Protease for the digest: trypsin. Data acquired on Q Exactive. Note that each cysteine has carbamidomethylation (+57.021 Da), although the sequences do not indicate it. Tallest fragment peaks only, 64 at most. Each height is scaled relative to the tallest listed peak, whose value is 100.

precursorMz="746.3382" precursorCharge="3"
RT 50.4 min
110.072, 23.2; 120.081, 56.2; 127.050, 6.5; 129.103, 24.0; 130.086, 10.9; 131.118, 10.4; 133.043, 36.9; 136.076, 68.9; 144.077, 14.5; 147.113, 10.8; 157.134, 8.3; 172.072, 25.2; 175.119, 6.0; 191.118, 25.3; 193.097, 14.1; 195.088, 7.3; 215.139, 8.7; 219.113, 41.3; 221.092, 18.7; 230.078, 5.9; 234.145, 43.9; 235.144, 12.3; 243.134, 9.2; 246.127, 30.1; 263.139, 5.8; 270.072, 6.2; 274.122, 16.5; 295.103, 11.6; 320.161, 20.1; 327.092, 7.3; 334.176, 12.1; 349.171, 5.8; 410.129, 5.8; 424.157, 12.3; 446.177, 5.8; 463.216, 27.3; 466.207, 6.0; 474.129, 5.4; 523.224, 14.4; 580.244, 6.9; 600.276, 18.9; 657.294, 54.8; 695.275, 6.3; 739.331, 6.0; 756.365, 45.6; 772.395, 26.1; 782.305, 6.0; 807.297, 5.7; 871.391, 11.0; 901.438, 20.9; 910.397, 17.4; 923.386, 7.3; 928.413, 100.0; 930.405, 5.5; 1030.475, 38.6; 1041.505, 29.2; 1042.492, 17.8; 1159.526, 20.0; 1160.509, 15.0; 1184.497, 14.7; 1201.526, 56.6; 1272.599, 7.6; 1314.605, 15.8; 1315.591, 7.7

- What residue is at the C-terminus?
  Lysine, K.

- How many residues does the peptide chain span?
  21 amino acid residues.

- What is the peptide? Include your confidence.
  NGDGM(ox)LGYVLCIGDVGHNDSK
Confidence: 99%
Close rivals: n/a

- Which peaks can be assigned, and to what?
  928.413: y_9; 136.076: Y immonium; 1201.526: y_11; 657.294: y_6; 756.365: y_7; 234.145: y_2; 133.043: C(cam) immonium; 246.127: internal LC-CO; 1041.505: y_10; 463.216: y_4; 172.072: b_2; 129.103: y_1-H2O; 110.072: H immonium; 320.161: internal GYV; 600.276: y_5; 221.092: internal GY; 910.397: y_9-H2O; 274.122: internal LC; 1314.605: y_12; 1184.497: y_11-NH3; 144.077: a_2; 193.097: internal GY-CO; 424.157: internal GHND; 235.144: internal YV-CO; 334.176: internal LGY; 871.391: y_8; 130.086: y_1-NH3; 147.113: y_1; 195.088: internal GH; 923.386: b_9; 327.092: b_4-NH3; 270.072: b_3-NH3; 739.331: y_7-NH3; 230.078: internal ND; 349.171: y_3; 263.139: internal YV; 807.297: b_8-NH3; 474.129: b_5-NH3